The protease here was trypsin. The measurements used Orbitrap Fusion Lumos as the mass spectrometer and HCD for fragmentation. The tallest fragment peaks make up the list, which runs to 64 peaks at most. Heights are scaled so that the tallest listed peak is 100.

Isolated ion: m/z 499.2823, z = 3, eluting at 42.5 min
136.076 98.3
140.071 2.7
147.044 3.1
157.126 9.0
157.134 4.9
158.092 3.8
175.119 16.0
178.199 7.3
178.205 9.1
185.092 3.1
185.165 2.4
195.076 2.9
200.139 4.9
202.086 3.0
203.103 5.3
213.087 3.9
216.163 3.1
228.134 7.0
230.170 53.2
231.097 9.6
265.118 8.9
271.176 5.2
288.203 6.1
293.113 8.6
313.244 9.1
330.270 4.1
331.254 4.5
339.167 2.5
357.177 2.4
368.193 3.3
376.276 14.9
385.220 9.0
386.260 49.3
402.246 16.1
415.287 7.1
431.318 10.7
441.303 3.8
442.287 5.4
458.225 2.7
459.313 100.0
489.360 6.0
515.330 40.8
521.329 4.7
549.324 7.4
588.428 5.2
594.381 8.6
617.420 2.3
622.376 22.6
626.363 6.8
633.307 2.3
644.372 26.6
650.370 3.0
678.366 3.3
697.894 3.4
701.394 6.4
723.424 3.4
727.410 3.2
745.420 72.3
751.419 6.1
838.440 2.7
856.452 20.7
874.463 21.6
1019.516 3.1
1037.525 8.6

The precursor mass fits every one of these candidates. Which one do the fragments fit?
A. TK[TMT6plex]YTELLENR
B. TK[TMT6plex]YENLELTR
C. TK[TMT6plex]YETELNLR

Candidate C: TK[TMT6plex]YETELNLR. b and y ions with a match: 8 for A, 8 for B and 12 for C.

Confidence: confident, 99%
Assigned peaks:
* 459.31 = b2
* 136.08 = imm Y
* 745.42 = y6
* 230.17 = cleaved tag
* 515.33 = y4
* 644.37 = y5
* 622.38 = b3
* 874.46 = y7
* 856.45 = y7-H2O
* 402.25 = y3
* 175.12 = y1
* 431.32 = a2
* 231.10 = internal ET
* 385.22 = y3-NH3
* 265.12 = internal YE-CO
* 594.38 = a3
* 293.11 = internal YE
* 1037.53 = y8
* 228.13 = internal LN
* 626.36 = y5-H2O
* 751.42 = b4
* 288.20 = y2
* 442.29 = b2-NH3
* 203.10 = internal ET-CO
* 271.18 = y2-NH3
* 200.14 = internal LN-CO
* 521.33 = internal K[TMT6plex]Y
* 213.09 = internal ET-H2O
* 158.09 = y1-NH3
* 441.30 = b2-H2O
* 723.42 = a4
* 697.89 = y9^2
* 727.41 = y6-H2O
* 1019.52 = y8-H2O
* 650.37 = internal K[TMT6plex]YE
* 458.23 = internal TELN
* 339.17 = internal ELN-H2O
* 357.18 = internal ELN